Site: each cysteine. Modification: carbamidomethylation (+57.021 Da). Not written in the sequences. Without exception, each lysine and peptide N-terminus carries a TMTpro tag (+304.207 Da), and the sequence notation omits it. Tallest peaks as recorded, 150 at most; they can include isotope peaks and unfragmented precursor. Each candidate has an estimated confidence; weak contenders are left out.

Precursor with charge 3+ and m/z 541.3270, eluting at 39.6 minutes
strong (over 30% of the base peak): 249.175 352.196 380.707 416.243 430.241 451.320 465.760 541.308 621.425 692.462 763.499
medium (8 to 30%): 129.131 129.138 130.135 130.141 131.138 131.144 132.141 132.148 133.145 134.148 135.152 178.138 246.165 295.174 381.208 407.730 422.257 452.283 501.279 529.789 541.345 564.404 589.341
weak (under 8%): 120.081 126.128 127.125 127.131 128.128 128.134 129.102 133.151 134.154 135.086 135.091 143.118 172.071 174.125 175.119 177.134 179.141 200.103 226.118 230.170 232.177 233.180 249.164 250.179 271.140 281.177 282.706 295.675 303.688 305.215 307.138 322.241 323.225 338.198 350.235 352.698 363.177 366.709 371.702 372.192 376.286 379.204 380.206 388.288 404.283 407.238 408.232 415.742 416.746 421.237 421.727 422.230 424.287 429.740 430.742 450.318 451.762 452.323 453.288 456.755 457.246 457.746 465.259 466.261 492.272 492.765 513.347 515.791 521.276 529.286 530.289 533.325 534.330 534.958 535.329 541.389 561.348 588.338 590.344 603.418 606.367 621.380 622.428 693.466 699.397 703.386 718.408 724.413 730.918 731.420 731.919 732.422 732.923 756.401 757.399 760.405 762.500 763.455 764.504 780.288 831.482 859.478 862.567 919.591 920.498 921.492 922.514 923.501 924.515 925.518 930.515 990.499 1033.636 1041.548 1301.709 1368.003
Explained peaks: 451.320 [y1+], 564.404 [y2+], 282.706 [y2++], 621.425 [y3+], 692.462 [y4+], 763.499 [y5+], 862.567 [y6+], 919.591 [y7+], 1033.636 [y8+], 452.283 [b1+], 589.341 [b2+], 295.174 [b2++], 703.386 [b3+], 352.196 [b3++], 760.405 [b4+], 380.707 [b4++], 859.478 [b5+], 430.241 [b5++], 930.515 [b6+], 465.760 [b6++], 501.279 [b7++], 529.789 [b8++], 603.418 [y3-H2O+], 371.702 [b4-H2O++], 372.192 [b4-NH3++], 421.237 [b5-H2O++], 421.727 [b5-NH3++], 456.755 [b6-H2O++], 457.246 [b6-NH3++], 492.272 [b7-H2O++], 492.765 [b7-NH3++], 1041.548 [b8-NH3+], 521.276 [b8-NH3++], 424.287 [a1+], 561.348 [a2+], 831.482 [a5+], 172.071 [internal-NG], 200.103 [internal-AAG], 271.140 [internal-NGV], 120.081 [Imm-F], 305.215 [cleaved tag], 126.128 [reporter], 127.125 [reporter], 127.131 [reporter], 128.128 [reporter], 128.134 [reporter], 129.131 [reporter], 129.138 [reporter], 130.135 [reporter], 130.141 [reporter], 131.138 [reporter], 131.144 [reporter], 132.141 [reporter], 132.148 [reporter], 133.145 [reporter], 133.151 [reporter], 134.148 [reporter], 134.154 [reporter], 135.152 [reporter], 295.675 [b2++ M+1], 352.698 [b3++ M+1], 381.208 [b4++ M+1], 422.230 [b5-NH3++ M+1], 430.742 [b5++ M+1], 452.323 [y1+ M+1], 453.288 [b1+ M+1], 457.746 [b6-NH3++ M+1], 466.261 [b6++ M+1], 530.289 [b8++ M+1], 590.344 [b2+ M+1], 622.428 [y3+ M+1], 693.466 [y4+ M+1], 764.504 [y5+ M+1]
Top hit: FHNGVAAGLK
Probability: 99%
PTMs: only the fixed ones; Calculated mass: 1620.9597 Da; Intensity explained: 70%; Protein: Anaphase-promoting complex subunit 1 (Anapc1, P53995); Protein's organism: Mus musculus; Observed mass: 1620.959 Da; Cleavage: one end was not made by the enzyme

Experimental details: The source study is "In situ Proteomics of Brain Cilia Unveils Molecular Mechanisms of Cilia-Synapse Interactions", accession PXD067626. Species: Mus musculus. Streptavidin bead enrichment of biotinylated proteins, on-bead trypsin digestion, TMTpro labelling, pooling, high-pH reversed-phase fractionation (6 or 12 fractions); nanoLC on Accucore C18 with FAIMS on Orbitrap Exploris 480 or Ascend, HCD MS2. Proteins were cut into peptides with trypsin. Ion dissociation was performed by HCD.